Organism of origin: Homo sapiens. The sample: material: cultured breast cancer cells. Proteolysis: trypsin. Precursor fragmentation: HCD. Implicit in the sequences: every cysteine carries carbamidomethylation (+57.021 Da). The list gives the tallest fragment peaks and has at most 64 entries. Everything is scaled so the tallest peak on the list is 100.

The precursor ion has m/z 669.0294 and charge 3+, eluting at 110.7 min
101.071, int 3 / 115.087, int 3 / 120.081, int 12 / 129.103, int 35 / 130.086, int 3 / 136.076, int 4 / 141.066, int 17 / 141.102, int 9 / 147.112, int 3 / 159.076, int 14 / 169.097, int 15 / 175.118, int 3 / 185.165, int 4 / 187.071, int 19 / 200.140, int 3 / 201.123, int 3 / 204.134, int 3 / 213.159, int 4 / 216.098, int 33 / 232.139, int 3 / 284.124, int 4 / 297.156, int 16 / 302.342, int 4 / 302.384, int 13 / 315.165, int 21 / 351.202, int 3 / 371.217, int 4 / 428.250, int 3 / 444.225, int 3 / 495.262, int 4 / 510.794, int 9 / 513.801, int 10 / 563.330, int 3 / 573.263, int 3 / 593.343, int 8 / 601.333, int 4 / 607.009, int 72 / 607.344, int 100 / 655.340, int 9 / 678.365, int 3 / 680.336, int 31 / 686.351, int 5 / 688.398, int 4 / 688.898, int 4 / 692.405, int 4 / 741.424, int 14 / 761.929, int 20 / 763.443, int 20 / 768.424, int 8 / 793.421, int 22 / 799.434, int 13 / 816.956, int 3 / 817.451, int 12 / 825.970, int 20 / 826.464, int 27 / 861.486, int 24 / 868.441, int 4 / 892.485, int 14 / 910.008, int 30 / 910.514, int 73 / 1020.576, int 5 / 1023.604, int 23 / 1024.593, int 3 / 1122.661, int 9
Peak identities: y17^3 M+1 607.344, y17^3 607.009, y1-H2O 129.103, y7 680.336, y17^2 910.008, y16^2 861.486, y8 793.421, y14^2 761.929, y15^2 825.970, b2 187.071, internal PAQ 297.156, a2 159.076, y9 892.485, y15-NH3^2 817.451, F immonium 120.081, y10^2 510.794, y10 1020.576, internal PAQFEL 686.351, y13^2 M+1 688.898, y5 495.262, y13^2 688.398, b3 284.124, y15-H2O^2 816.956, y1 147.112, internal PAQF 444.225, Q immonium 101.071, y3 351.202, y2 204.134, internal PAQFE 573.263, y1-NH3 130.086
Putative peptide: ADPAQFELLKVLGQGSFGK
P(correct): 99%
Calculated mass: 2004.0680 Da | Precursor error: -0.8 ppm | Intensity explained: 57% | Bonds covered: 13 of 18 | From protein: Ribosomal protein S6 kinase alpha-6 (RPS6KA6, Q9UK32) | Species: Homo sapiens | Residues the ladder does not order: A1-D2, E7-L9, G13-Q14, G15-S16
Looks chimeric with: SQVLFAVVFTAR, 2+, precursor 669.38. Ions: y1 175.118, b2 216.098, b3 315.165, b4 428.250, y5 593.343, y6 692.405, y7 763.443, y8 910.514, y9 1023.604, y10 1122.661